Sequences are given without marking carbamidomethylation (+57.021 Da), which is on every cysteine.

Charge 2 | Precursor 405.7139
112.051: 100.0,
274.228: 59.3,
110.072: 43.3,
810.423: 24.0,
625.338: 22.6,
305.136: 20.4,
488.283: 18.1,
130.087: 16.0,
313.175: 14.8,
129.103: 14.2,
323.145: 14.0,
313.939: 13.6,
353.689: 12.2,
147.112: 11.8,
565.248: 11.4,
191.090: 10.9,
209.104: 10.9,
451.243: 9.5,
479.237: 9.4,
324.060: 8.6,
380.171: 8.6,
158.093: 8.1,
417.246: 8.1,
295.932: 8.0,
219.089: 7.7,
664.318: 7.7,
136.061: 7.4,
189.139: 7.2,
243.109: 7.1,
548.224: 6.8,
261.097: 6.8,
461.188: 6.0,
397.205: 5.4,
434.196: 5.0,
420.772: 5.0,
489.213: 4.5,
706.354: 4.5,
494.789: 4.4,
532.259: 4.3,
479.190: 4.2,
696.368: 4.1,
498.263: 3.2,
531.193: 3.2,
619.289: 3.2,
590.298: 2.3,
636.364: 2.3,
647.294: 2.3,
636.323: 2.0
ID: NAHANGVK
Chance of being right: 99%
Lower-ranked matches: none in contention
PTMs: none
Elemental formula: C33H55N13O11
Error: -1.4 ppm
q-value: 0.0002
Observed mass: 809.413 Da
Residues whose order the peaks leave open: N5-G6
Matched peaks: 110.072: H immonium, 129.103: y1-H2O+, 130.087: y1-NH3+, 147.112: y1+, 158.093: a2+, 243.109: int(ANG), 305.136: b3-H2O+, 313.175: y6++, 323.145: b3+, 397.205: p-NH3++, 417.246: y4+, 488.283: y5+, 548.224: b6-NH3+, 565.248: b6+, 625.338: y6+, 636.323: a7+, 647.294: b7-NH3+, 664.318: b7+, 696.368: y7+, 810.423: p+

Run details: Organism: Arabidopsis thaliana. Proteins were proteolysed with trypsin. Recorded on TripleTOF 5600.